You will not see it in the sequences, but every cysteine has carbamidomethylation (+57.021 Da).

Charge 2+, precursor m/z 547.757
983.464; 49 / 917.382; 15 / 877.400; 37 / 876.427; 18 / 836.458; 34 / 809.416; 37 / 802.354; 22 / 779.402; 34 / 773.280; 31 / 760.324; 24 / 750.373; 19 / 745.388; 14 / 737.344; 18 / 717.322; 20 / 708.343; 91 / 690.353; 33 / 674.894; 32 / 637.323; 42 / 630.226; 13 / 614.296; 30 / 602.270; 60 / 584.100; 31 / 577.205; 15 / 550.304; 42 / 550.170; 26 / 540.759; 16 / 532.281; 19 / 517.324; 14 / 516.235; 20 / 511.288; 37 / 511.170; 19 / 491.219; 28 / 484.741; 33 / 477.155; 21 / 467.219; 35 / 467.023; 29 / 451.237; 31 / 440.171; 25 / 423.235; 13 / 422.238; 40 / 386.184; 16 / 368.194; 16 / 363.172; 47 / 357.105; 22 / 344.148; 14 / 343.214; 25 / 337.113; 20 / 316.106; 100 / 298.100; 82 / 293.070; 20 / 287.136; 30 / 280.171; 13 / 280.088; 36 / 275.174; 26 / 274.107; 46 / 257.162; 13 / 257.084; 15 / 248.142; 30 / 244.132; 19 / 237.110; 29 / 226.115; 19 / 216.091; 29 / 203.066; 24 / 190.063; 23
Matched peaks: 275.174: y2 +QK | 422.238: y3 +F | 550.304: y4 +Q | 637.323: y5 +S | 779.402: y7 +AA | 257.162: y2-H2O | 690.353: y6-H2O | 876.427: y8-H2O | 877.400: y8-NH3 | 298.100: b3-H2O | 440.171: b5-H2O | 287.136: ASQ internal
Matches:
1. [Acetyl]-ASDAASQFQK - very strong
Mods: acetylation on the N-terminus
Formula: C46H71N13O18
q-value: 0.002
Neutral mass: 1093.499 Da
Residues the ladder does not order: A1-D3, Q9-K10

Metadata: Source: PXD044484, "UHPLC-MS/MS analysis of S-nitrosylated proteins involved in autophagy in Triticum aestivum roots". The sample analysed here came from Triticum aestivum. Cleavage enzyme: trypsin. Tandem mass spectra were obtained on timsTOF Pro 2.